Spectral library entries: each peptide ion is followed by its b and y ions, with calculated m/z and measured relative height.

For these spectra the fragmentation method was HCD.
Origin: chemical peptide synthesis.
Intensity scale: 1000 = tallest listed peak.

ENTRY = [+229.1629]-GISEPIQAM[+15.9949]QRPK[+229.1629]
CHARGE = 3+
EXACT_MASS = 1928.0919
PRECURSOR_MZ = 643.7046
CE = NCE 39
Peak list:
(237.168,50) y2²⁺,(287.192,200) b1,(315.218,30) y3²⁺,(376.276,110) y1,(379.248,130) y4²⁺,
(400.276,220) b2,(473.328,740) y2,(487.308,180) b3,(616.350,1000) b4,(629.430,20) y3,
(657.382,80) y9²⁺,(713.403,100) b5,(728.893,10) b11²⁺,(757.488,40) y4,(765.419,30) y11²⁺,
(826.487,260) b6,(954.546,80) b7,(1025.583,40) b8,(1553.831,10) b12

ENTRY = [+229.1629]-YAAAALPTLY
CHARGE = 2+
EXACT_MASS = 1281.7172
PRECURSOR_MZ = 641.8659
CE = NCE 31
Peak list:
(182.081,30) y1,(295.165,80) y2,(393.234,10) b1,(464.271,30) b2,(493.266,130) y4,
(535.308,50) b3,(606.345,180) b4,(677.382,820) b5,(790.466,1000) b6,(988.567,120) b8

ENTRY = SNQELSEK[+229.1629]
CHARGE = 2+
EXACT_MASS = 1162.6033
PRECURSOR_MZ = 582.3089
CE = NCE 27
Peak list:
(202.082,90) b2,(330.141,170) b3,(376.276,280) y1,(459.183,300) b4,(481.771,160) y6²⁺,
(505.318,300) y2,(538.793,20) y7²⁺,(572.267,150) b5,(592.350,1000) y3,(659.299,40) b6,
(705.434,520) y4,(834.477,280) y5,(962.536,40) y6

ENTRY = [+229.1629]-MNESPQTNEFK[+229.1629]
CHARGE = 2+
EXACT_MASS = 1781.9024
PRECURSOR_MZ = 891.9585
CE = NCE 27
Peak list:
(376.276,500) y1,(523.344,500) y2,(604.296,1000) b3,(691.328,1000) b4,(1092.589,1000) y7

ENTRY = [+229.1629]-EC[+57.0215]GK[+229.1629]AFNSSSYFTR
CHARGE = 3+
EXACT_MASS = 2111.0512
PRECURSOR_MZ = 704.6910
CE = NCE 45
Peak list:
(175.119,1000) y1,(276.167,100) y2,(359.213,340) b1,(423.235,80) y3,(467.265,150) b4²⁺,
(502.784,210) b5²⁺,(519.243,90) b2,(576.318,130) b6²⁺,(586.298,80) y4,(633.339,210) b7²⁺,
(673.330,80) y5,(676.855,110) b8²⁺,(720.371,110) b9²⁺,(760.362,80) y6,(763.887,40) b10²⁺,
(877.430,30) y13²⁺,(961.437,90) y8,(1108.506,120) y9,(1179.543,140) y10

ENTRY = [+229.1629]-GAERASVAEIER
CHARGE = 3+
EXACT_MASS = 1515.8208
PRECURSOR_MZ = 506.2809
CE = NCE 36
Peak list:
(175.119,1000) y1,(287.192,20) b1,(304.162,40) y2,(322.190,220) b4²⁺,(357.708,30) b5²⁺,
(358.229,80) b2,(401.224,50) b6²⁺,(417.246,210) y3,(450.759,50) b7²⁺,(486.277,200) b8²⁺,
(487.271,180) b3,(515.786,170) y9²⁺,(546.288,130) y4,(550.799,750) b9²⁺,(607.341,180) b10²⁺,
(615.826,20) y11²⁺,(617.325,310) y5,(671.862,310) b11²⁺,(716.394,80) y6,(803.426,90) y7,
(874.463,90) y8,(1100.590,30) b9

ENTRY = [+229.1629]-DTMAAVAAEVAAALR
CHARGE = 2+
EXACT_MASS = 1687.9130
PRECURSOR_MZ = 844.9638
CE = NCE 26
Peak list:
(175.119,540) y1,(345.197,760) b1,(359.240,120) y3,(446.245,360) b2,(501.314,150) y5,
(577.285,530) b3,(600.383,570) y6,(648.322,600) b4,(719.360,590) b5,(729.425,160) y7,
(800.462,400) y8,(818.428,880) b6,(871.500,1000) y9,(889.465,450) b7,(960.502,110) b8,
(970.568,420) y10,(1041.605,420) y11,(1089.545,250) b9,(1112.642,290) y12,(1243.683,180) y13,
(1259.650,90) b11,(1344.730,200) y14

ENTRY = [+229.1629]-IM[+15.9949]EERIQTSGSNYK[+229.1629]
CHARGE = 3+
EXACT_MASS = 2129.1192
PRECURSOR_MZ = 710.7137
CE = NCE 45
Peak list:
(343.254,760) b1,(376.276,1000) y1,(490.290,120) b2,(539.339,440) y2,(619.332,160) b3,
(653.382,220) y3,(667.353,30) b9²⁺,(691.883,40) y10²⁺,(740.414,200) y4,(748.375,110) b4,
(756.404,100) y11²⁺,(797.435,410) y5,(820.926,40) y12²⁺,(884.468,370) y6,(985.515,250) y7,
(1113.574,110) y8,(1226.658,150) y9,(1754.858,120) b13

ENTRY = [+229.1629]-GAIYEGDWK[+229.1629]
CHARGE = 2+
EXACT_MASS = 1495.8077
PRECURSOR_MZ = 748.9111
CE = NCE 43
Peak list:
(287.192,370) b1,(358.229,1000) b2,(376.276,340) y1,(471.313,550) b3,(562.355,640) y2,
(634.376,190) b4,(677.382,40) y3,(734.403,110) y4,(763.419,120) b5,(820.440,40) b6,
(863.446,80) y5,(935.467,260) b7,(1026.509,60) y6,(1121.547,20) b8,(1139.593,30) y7

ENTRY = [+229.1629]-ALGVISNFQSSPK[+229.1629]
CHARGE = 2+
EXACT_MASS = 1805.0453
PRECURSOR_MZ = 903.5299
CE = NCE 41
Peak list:
(301.207,720) b1,(376.276,250) y1,(414.291,360) b2,(471.313,1000) b3,(473.328,940) y2,
(560.361,170) y3,(570.381,750) b4,(647.393,200) y4,(683.465,300) b5,(770.497,150) b6,
(775.451,60) y5,(884.540,180) b7,(922.520,50) y6,(1031.609,70) b8,(1036.562,20) y7,
(1123.594,60) y8,(1159.667,50) b9,(1236.679,30) y9,(1246.699,30) b10,(1333.731,10) b11,
(1392.768,20) y11

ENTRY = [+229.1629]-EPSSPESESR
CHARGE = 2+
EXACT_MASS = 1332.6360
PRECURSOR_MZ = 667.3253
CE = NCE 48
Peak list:
(175.119,1000) y1,(262.151,950) y2,(359.213,990) b1,(391.194,80) y3,(456.266,100) b2,
(478.226,330) y4,(543.298,200) b3,(630.330,460) b4,(704.321,210) y6,(791.353,70) y7,
(856.425,80) b6,(878.385,90) y8,(975.438,400) y9,(1159.532,30) b9

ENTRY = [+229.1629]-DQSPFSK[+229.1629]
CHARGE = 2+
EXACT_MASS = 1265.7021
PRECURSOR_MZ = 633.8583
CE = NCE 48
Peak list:
(345.197,1000) b1,(376.276,340) y1,(463.308,330) y2,(473.256,510) b2,(560.288,310) b3,
(610.376,80) y3,(657.341,30) b4,(707.429,300) y4,(794.461,70) y5,(804.409,40) b5,
(891.441,20) b6,(922.520,20) y6

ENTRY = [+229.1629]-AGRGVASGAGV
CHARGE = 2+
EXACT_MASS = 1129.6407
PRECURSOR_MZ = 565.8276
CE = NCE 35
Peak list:
(118.086,180) y1,(175.108,650) y2,(246.145,120) y3,(301.207,110) b1,(303.166,70) y4,
(335.714,110) b5²⁺,(371.232,180) b6²⁺,(390.198,90) y5,(414.748,220) b7²⁺,(443.259,430) b8²⁺,
(461.235,60) y6,(478.777,870) b9²⁺,(507.288,1000) b10²⁺,(514.330,80) b3,(617.325,20) y8,
(670.420,50) b5,(741.457,70) b6,(773.426,30) y9,(828.489,50) b7,(830.448,130) y10,
(885.510,120) b8,(956.547,160) b9,(1013.569,90) b10

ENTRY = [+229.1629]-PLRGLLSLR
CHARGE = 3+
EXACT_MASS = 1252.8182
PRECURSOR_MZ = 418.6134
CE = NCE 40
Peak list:
(175.119,1000) y1,(288.203,110) y2,(298.708,150) b3²⁺,(327.223,150) b1,(375.235,470) y3,
(383.760,180) b5²⁺,(407.767,40) y7²⁺,(440.307,480) b2,(464.309,40) y8²⁺,(483.819,230) b7²⁺,
(488.319,460) y4,(596.408,10) b3,(601.403,120) y5,(658.425,510) y6,(766.514,70) b5,
(879.598,30) b6,(966.630,30) b7